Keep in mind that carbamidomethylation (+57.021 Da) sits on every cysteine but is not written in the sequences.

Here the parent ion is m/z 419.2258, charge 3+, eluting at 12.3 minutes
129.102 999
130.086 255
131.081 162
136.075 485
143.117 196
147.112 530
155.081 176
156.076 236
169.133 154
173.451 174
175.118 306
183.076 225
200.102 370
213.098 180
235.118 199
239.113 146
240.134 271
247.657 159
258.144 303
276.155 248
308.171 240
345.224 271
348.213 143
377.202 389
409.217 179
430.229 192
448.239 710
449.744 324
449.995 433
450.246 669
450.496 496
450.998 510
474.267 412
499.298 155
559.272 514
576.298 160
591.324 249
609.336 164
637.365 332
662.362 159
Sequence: GIHTLSAQATEK (prob. 99%)
Modified residues: none | Formula: C53H90N16O19 | Mass error: -1.0 ppm | Matched intensity: 44% | Bond coverage: 8 of 11 | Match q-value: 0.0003 | From protein: Cysteine desulfurase (sufS, Q7ADI4) | Position in protein: 57-68 | Observed mass: 1254.656 Da | Stretches of unproven order: G1-H3, L5-S6
Assignments: y1-H2O (129.102) | y1-NH3 (130.086) | a2 (143.117) | y1 (147.112) | y2-H2O (258.144) | y2 (276.155) | b3 (308.171) | y3 (377.202) | b4 (409.217) | y4-H2O (430.229) | y4 (448.239) | y5-NH3 (559.272) | y5 (576.298) | b6-H2O (591.324) | b6 (609.336) | b7-H2O (662.362)

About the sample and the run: In terms of species, the sample is from Escherichia coli. Recorded for this sample: material: cells; medium: M9 minimal medium with glucose; extract: TCA-acetone protein extract, FASP tryptic digest; treatment: 13C-glucose labelling; dose: 5% 13C atom abundance. The digest was prepared with trypsin. Acquired on Orbitrap Fusion with HCD.